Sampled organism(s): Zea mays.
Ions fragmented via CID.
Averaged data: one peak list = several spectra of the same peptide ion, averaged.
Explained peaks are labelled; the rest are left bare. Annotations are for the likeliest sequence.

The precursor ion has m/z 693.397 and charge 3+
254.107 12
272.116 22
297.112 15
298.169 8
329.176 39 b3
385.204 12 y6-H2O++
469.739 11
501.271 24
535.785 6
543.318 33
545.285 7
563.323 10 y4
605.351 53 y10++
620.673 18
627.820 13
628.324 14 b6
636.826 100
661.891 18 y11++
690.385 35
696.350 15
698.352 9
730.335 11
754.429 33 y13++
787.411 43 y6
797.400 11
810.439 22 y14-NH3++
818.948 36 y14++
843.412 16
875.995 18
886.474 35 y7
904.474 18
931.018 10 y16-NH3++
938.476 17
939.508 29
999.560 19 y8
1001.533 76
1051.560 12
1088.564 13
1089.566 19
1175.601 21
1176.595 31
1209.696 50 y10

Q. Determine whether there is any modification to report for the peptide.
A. No, nothing to report.

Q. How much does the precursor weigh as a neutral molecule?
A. Neutral mass: 2077.169 Da; formula: (m/z − 1.00728) × 3.

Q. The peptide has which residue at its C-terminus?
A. That is arginine (R).

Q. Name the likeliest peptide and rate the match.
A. SLQIEGQIPLLVSHQFLR (99%)

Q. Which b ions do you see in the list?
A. b3 and b6.

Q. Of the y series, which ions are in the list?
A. y4, y6, y7, y8, y10, y11, y13 and y14.